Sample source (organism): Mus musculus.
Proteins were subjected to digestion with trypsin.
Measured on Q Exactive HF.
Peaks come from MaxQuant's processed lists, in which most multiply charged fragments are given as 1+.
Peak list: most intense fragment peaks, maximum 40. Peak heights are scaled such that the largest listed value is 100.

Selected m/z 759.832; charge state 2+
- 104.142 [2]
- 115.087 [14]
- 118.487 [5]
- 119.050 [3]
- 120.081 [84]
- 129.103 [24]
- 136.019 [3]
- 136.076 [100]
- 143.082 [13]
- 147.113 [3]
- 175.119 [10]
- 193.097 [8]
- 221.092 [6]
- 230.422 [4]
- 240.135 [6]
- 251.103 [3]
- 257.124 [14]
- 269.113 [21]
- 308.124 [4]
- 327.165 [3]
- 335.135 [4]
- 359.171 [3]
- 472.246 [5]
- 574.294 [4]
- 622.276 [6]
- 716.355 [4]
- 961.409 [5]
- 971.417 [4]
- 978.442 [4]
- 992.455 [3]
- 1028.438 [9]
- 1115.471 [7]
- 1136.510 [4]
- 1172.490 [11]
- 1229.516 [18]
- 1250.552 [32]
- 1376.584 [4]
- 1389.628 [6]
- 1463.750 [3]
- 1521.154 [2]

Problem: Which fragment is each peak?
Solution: 269.113 [y2 +YS] | 971.417 [y11] | 1028.438 [y12 +G] | 1115.471 [y13 +S] | 1172.490 [y14 +G] | 1229.516 [y15 +G] | 1376.584 [y16 +F] | 143.082 [b2 +AA] | 992.455 [b12] | 1136.510 [b14 +SG] | 1250.552 [b16 +GG] | 251.103 [y2-18] | 308.124 [y3-18] | 115.087 [a2] | 193.097 [GY-28 internal] | 221.092 [GY internal] | 335.135 [GGGY internal] | 120.081 [Imm-F] | 136.076 [Imm-Y]

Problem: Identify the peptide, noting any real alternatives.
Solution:
  AAFGGSGGRGSSSGGGYS | firm